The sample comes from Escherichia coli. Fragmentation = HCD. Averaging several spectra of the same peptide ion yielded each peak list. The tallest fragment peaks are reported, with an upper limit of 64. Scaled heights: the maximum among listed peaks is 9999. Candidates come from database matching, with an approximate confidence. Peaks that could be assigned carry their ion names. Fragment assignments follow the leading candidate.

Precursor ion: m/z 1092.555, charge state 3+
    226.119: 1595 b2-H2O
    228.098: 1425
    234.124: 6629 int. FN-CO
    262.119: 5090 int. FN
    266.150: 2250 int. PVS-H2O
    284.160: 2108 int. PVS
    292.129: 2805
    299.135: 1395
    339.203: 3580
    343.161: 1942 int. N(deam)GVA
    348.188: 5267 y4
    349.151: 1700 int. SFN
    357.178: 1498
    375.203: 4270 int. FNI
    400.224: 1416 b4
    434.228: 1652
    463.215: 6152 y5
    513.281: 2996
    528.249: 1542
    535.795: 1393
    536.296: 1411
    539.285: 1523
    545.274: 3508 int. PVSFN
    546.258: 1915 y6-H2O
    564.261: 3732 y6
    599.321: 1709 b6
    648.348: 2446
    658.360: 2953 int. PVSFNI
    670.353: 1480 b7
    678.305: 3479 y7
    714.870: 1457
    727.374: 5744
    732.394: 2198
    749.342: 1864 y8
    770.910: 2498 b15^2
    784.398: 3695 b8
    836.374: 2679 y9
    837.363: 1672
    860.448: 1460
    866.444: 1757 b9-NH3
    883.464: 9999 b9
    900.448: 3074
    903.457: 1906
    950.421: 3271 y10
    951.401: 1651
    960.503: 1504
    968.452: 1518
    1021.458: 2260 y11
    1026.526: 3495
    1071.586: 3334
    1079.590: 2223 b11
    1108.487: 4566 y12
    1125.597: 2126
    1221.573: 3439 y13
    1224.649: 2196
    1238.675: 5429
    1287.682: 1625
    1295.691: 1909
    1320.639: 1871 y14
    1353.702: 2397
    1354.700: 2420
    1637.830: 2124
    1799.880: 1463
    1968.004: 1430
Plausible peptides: {"KN(deam)GVAQANVPVSFNIVSGTAVLSANSANTN(deam)GSGK": "very high"}
PTMs: deamidation on N2 and deamidation on N30 | Formula: C138H227N41O51 | Explained intensity: 56%